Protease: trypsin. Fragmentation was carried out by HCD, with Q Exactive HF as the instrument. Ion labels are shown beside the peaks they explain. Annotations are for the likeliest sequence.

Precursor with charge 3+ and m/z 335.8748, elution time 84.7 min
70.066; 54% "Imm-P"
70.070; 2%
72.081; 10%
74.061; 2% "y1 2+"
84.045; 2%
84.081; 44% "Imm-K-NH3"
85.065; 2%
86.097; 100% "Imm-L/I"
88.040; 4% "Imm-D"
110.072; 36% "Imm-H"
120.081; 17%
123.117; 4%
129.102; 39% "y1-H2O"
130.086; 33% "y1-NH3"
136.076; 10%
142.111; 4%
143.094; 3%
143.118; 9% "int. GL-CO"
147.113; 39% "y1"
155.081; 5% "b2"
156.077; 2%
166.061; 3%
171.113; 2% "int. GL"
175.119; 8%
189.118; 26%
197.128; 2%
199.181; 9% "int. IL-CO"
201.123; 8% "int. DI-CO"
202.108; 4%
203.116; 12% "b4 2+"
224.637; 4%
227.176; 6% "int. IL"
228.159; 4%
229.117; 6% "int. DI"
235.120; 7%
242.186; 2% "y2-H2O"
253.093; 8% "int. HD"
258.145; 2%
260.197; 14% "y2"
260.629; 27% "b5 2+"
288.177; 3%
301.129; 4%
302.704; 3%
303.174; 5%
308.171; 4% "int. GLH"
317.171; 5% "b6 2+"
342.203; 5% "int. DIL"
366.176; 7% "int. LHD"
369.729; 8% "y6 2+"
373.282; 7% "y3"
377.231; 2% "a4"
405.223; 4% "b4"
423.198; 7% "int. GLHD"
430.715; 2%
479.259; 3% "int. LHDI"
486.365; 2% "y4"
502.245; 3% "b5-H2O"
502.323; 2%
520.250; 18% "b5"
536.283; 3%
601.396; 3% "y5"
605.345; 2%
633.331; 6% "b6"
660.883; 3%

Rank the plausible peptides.
* PGLHDILLK: 0.99

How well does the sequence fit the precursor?
Expected m/z 335.8746; deviation +0.7 ppm.

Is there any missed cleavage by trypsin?
None.

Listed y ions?
y1, y2, y3, y4, y5 and y6.